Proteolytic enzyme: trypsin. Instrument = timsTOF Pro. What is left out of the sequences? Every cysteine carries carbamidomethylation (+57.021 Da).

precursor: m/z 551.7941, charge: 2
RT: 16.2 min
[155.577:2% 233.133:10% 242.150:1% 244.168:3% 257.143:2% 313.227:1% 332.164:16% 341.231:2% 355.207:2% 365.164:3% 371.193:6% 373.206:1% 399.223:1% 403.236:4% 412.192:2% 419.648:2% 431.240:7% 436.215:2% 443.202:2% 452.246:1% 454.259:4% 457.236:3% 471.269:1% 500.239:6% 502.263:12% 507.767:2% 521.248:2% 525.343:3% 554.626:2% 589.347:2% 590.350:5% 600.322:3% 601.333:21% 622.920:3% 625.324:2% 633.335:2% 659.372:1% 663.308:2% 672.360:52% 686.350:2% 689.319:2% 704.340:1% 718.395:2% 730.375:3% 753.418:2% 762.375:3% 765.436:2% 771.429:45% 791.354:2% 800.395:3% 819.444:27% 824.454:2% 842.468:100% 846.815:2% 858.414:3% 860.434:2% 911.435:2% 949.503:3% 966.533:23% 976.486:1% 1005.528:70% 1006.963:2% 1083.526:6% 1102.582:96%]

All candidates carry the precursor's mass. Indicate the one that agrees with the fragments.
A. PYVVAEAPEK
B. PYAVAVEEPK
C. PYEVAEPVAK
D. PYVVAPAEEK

B

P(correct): 99%
Ions assigned: 244.17 is y(2) | 373.21 is y(3) | 672.36 is y(6) | 771.43 is y(7) | 842.47 is y(8) | 1005.53 is y(9) | 332.16 is b(3) | 502.26 is b(5) | 601.33 is b(6) | 730.38 is b(7) | 753.42 is y(7)-H2O | 824.45 is y(8)-H2O | 233.13 is a(2) | 1102.58 is prec | 242.15 is internal-AVA | 399.22 is internal-VAVE